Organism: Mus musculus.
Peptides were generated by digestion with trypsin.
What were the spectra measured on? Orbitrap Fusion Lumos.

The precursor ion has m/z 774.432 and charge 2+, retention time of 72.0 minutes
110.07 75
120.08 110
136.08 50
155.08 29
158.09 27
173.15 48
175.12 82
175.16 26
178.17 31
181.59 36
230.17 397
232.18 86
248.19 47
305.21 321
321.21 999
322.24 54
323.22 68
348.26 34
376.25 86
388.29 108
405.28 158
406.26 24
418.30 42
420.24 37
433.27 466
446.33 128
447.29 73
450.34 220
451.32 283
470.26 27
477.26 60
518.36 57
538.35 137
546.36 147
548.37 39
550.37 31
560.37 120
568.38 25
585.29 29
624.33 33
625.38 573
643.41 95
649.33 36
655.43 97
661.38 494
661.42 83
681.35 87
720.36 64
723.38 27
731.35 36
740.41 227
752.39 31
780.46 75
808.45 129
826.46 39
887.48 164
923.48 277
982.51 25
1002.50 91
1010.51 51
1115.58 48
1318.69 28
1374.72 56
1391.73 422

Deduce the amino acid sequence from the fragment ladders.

The precursor ion (m/z 774.432, charge 2+) has a neutral mass of 1546.849 Da.

y-ion series, C-terminus onward, starting at 19.018 (water plus a proton):
y1 451.32: +432.30 = K(+304.21)
y2 538.35: +87.03 = S
y3 625.38: +87.03 = S
y4 740.41: +115.03 = maybe D
y5 887.48: +147.07 = F
y6 1002.50: +115.02 = D
y7 1115.58: +113.08 = L/I
Final y -> MH+: 432.28 = Q with the terminal +304.21

b series (read from the N-terminus; start 1.007, a proton):
b1 433.27: +432.26 = Q with the terminal +304.21
b2 546.36: +113.09 = L/I
b3 661.38: +115.02 = D
b4 808.45: +147.07 = F
b5 923.48: +115.03 = maybe D
b6 1010.51: +87.03 = S
Going from the last b ion to the whole peptide (MH+ minus water): 519.34 = a mass that would fit K(+304.21) + S

Sequence with mass gaps: (tmtpro)-QLDF{115.03}SSK(tmtpro). L stands for leucine or isoleucine, which have the same mass.

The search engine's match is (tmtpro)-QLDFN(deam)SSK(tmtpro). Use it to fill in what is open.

115.03 = N(deam) (calculated 115.027)
Its calculated mass is 1546.849 Da, and the precursor gives 1546.849.

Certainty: confident, 99%
Marked peaks:
ion	m/z
immonium F	120.08
tag ion	305.21
a(1)	405.28
b(1)	433.27
y(1)	451.32
a(2)	518.36
y(2)	538.35
b(2)	546.36
y(3)	625.38
b(3)	661.38
y(4)-NH3	723.38
y(4)	740.41
a(4)	780.46
b(4)	808.45
y(5)	887.48
b(5)	923.48
a(6)	982.51
y(6)	1002.50
b(6)	1010.51
y(7)	1115.58